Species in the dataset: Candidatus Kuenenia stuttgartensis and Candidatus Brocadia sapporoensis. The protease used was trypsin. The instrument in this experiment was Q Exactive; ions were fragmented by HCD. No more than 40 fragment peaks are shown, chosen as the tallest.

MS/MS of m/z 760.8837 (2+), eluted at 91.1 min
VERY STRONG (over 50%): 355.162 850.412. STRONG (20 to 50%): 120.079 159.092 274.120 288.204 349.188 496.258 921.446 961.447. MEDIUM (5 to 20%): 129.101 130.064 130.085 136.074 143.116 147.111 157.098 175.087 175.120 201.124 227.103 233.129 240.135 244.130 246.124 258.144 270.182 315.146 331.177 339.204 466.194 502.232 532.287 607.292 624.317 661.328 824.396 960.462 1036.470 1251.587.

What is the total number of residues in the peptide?
Its length is 12 residues.

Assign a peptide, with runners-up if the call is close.
VGISWQPEQFW[Oxidation]K
Probability: 90%

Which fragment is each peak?
  120.079 immonium F
  129.101 a2
  130.085 y1-NH3
  147.111 y1
  157.098 b2
  159.092 immonium W
  201.124 internal IS
  227.103 internal PE
  240.135 internal GIS-H2O
  246.124 internal SW-CO
  258.144 internal GIS
  270.182 b3
  274.120 internal SW
  315.146 internal WQ
  331.177 y2-H2O
  339.204 b4-H2O
  349.188 y2
  355.162 internal QPE
  496.258 y3
  502.232 internal PEQF
  607.292 y4-NH3
  624.317 y4
  850.412 y6
  960.462 y7-H2O
  961.447 y7-NH3
  1251.587 y9

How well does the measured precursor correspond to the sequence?
m/z (calc) = 760.8803; error = +4.5 ppm.